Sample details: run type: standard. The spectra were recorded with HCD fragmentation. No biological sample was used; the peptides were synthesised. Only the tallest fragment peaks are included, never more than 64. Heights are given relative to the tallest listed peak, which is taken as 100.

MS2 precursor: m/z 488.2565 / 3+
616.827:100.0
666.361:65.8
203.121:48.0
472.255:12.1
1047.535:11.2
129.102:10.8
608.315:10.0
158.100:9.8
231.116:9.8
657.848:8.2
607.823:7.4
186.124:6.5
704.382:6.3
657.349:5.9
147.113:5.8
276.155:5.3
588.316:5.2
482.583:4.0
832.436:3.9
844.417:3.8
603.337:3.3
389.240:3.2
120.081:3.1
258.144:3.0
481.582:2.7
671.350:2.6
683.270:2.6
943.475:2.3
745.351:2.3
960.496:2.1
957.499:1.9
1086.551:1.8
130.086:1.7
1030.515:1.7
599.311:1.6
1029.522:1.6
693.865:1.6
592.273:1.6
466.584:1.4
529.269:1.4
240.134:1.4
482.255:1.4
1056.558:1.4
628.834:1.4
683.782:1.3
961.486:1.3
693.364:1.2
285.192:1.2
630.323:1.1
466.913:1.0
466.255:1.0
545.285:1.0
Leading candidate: MVGKSQQTDVIEK [confident]
Mods: none; Molecular formula: C61H107N17O22S; Calculated mass: 1461.7497 Da; Mass error: -1.4 ppm; Share of listed intensity explained: 84%; Precursor neutral mass: 1461.748 Da; Order not fixed by the main ion series: D9-V10
Annotation: 616.827 = y11++, 666.361 = y12++, 203.121 = a2+, 1047.535 = y9+, 129.102 = y1-H2O+, 608.315 = y11-NH3++, 231.116 = b2+, 657.848 = y12-NH3++, 607.823 = y11-H2O++, 186.124 = internal GK, 704.382 = y6+, 657.349 = y12-H2O++, 147.113 = y1+, 276.155 = y2+, 588.316 = y10++, 482.583 = parent-NH3+++, 832.436 = y7+, 603.337 = y5+, 389.240 = y3+, 258.144 = y2-H2O+, 943.475 = y8-NH3+, 960.496 = y8+, 130.086 = y1-NH3+, 1030.515 = y9-NH3+, 1029.522 = y9-H2O+, 482.255 = parent-H2O+++, 285.192 = internal VGK